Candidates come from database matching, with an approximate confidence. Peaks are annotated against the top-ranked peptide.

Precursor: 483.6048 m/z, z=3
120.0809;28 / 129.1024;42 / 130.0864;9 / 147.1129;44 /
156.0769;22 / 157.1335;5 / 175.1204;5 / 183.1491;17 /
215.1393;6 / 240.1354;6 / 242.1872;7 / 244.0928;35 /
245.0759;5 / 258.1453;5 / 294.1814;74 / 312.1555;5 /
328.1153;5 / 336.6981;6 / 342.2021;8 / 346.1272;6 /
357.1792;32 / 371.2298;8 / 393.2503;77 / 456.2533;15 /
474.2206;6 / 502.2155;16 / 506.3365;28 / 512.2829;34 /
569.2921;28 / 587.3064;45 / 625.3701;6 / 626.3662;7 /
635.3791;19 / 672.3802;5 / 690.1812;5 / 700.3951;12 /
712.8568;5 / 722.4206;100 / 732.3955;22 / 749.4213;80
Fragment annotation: y1 +K = 147.1129; y2 +F = 294.1814; y3 +V = 393.2503; y4 +I = 506.3365; y5 +E = 635.3791; y6 +N = 749.4213; b2 +LK = 242.1872; b3 +E = 371.2298; b5 +DT = 587.3064; b6 +L = 700.3951; y1-18 = 129.1024; y1-17 = 130.0864; y6-17 = 732.3955; b5-18 = 569.2921; int(TL) = 215.1393; int(KE-18) = 240.1354; int(NE) = 244.0928; int(ED) = 245.0759; int(KE) = 258.1453; int(EDT-18) = 328.1153; int(EIV) = 342.2021; int(EDT) = 346.1272; int(LNE) = 357.1792; int(KEDT) = 474.2206; immonium F = 120.0809
Suggested sequence: LKEDTLNEIVFK, probability 99%
Precursor mass error: +0.2 ppm | Backbone bonds with an ion: 9 of 11 | Protein's organism: Trichoplusia ni

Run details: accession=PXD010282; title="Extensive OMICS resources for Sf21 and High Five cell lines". Organisms in this study: Spodoptera frugiperda and Trichoplusia ni. The sample: strain: High Five; material: cells; extract: tryptic peptides, high pH reversed-phase prefractionated; method: MaxQuant Andromeda peak list, HCD FTMS. The proteins had been digested by trypsin. Multiply charged fragments may be listed at their singly charged m/z, since the data were charge-deconvoluted.